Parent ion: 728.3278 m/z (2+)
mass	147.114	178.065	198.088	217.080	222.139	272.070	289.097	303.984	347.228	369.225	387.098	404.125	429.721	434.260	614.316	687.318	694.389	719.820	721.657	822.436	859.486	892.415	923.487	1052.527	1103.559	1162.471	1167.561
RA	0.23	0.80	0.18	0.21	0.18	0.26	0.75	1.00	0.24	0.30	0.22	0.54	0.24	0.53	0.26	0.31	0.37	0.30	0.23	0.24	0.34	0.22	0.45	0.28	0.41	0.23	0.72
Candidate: C[Carbamidomethyl]QDETQM[Oxidation]ISSLK (99%)
Chemical formula: C57H98N16O24S2; Monoisotopic mass: 1454.6381 Da; Precursor error: +2.0 ppm; From protein: Epidermal growth factor receptor substrate 15-like 1 (EPS15L1, A0A3Q1MMI6); Protein positions: 552-563; Measured neutral mass: 1454.641 Da
Marked peaks: y(1) = 147.11, y(3) = 347.23, y(4) = 434.26, y(6) = 694.39, y(7) = 822.44, y(8) = 923.49, y(9) = 1052.53, y(10) = 1167.56, b(2) = 289.10, b(3) = 404.13, y(8)-CH4SO = 859.49, y(10)-CH4SO = 1103.56, b(2)-NH3 = 272.07, b(3)-NH3 = 387.10, prec-NH3 2+ = 719.82

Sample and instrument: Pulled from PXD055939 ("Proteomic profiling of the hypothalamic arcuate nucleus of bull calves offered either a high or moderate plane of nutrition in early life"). The biological material was derived from Bos taurus. Sample conditions: material: hypothalamic arcuate nucleus. Protein cleavage by trypsin. Instrument: Q Exactive HF (fragmentation by HCD).